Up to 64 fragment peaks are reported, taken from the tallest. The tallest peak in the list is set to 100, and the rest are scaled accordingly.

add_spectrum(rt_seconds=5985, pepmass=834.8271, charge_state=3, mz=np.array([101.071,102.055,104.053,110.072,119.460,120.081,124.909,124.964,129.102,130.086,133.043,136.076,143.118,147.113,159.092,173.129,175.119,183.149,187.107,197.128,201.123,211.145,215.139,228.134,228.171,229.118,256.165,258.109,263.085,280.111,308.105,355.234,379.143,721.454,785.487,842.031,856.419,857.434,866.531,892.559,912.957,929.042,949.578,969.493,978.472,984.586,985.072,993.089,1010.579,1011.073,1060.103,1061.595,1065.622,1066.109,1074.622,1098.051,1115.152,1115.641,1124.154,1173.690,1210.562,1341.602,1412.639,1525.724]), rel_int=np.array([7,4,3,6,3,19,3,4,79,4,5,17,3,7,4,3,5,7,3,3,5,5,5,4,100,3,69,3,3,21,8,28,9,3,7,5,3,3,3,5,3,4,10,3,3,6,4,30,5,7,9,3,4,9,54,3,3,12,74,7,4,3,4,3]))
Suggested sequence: (+57.02)-VVVYSNTIQSIIAIIRAMGRLK (speculative)
Measured neutral mass: 2501.459 Da
Ion assignments: 101.071 -> Imm-Q, 104.053 -> Imm-M, 129.102 -> a1, 130.086 -> y1-NH3, 136.076 -> Imm-Y, 147.113 -> y1, 173.129 -> internal SI-CO, 197.128 -> internal TI-H2O, 201.123 -> internal SI, 215.139 -> internal TI, 228.171 -> a2, 256.165 -> b2, 355.234 -> b3, 721.454 -> y13²⁺, 785.487 -> y14²⁺, 842.031 -> y15²⁺, 892.559 -> y16²⁺, 949.578 -> y17²⁺, 993.089 -> y18²⁺, 1065.622 -> y19-H2O²⁺, 1066.109 -> y19-NH3²⁺, 1074.622 -> y19²⁺, 1115.152 -> y20-H2O²⁺, 1115.641 -> y20-NH3²⁺, 1124.154 -> y20²⁺, 1173.690 -> y21²⁺

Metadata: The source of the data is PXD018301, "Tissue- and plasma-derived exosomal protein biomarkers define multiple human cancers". Species in the dataset: Homo sapiens and Mus musculus. The study profiles the proteome of exosomes and exomeres from cancer cell lines, tissue explants, plasma and other bodily fluids to find pan-exosome markers and cancer-specific exosomal protein biomarkers. Recorded for this sample: strain: 4T1 (breast cancer cell line); material: exosomes from cell culture supernatant; extract: sequential ultracentrifugation, tryptic digest. Proteins were cut into peptides with trypsin. Fragmentation method: HCD.